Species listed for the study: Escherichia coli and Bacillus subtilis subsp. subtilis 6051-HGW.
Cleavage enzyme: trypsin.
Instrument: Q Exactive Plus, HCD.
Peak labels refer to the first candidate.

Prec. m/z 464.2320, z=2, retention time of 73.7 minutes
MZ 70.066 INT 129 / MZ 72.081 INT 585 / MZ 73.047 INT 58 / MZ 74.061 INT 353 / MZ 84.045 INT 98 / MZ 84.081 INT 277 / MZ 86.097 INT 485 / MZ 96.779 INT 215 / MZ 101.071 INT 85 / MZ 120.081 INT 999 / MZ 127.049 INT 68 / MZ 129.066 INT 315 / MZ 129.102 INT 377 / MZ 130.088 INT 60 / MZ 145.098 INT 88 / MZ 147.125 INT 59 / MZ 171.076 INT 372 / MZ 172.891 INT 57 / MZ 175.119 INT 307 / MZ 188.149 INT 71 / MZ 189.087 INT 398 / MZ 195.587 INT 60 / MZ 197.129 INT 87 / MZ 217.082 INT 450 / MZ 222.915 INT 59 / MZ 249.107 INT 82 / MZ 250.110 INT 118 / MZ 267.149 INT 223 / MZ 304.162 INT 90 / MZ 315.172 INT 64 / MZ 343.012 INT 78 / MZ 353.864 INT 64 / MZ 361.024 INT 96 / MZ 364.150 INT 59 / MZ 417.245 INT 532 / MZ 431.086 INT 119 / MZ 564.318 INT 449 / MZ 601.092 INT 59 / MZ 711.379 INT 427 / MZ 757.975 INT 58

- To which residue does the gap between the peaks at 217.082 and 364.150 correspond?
  The match is phenylalanine (F): gap 147.068, residue mass 147.068.

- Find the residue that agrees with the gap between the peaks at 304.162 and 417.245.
  A difference of 113.083 is observed; it matches leucine or isoleucine (L/I), residue mass 113.084.

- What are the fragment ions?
  y1 175.119
y2 304.162
y3 417.245
y4 564.318
y5 711.379
b2 217.082
b3 364.150
a1 74.061
a2 189.087
Imm-E-18 84.045
Imm-L/I 86.097
Imm-F 120.081

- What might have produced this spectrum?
    TDFFLER	near certain